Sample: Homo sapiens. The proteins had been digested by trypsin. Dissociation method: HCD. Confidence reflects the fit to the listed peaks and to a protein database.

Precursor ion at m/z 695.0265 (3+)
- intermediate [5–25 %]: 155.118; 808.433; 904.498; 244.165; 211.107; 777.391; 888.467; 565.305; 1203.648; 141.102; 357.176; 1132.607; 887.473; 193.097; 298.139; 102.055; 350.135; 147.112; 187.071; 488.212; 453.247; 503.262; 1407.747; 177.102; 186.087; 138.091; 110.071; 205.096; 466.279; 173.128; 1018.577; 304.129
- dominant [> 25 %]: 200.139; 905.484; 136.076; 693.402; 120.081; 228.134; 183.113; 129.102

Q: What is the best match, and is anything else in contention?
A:
1. NLEGYVGFANLPN(+0.98)QVYRK (90%)
2. NLEGYVGFANLPNQ(+0.98)VYRK (10%)

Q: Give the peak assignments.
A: 102.055 -> imm E; 120.081 -> imm F; 129.102 -> y1-H2O; 136.076 -> imm Y; 147.112 -> y1; 177.102 -> int(GF-CO); 186.087 -> int(AN); 187.071 -> int(EG); 200.139 -> a2; 205.096 -> int(GF); 211.107 -> b2-NH3; 228.134 -> b2; 350.135 -> int(EGY); 357.176 -> b3; 453.247 -> y7++; 466.279 -> y3; 693.402 -> y5; 808.433 -> y6; 888.467 -> y7-NH3; 905.484 -> y7; 1018.577 -> y8; 1132.607 -> y9; 1203.648 -> y10; 1407.747 -> y12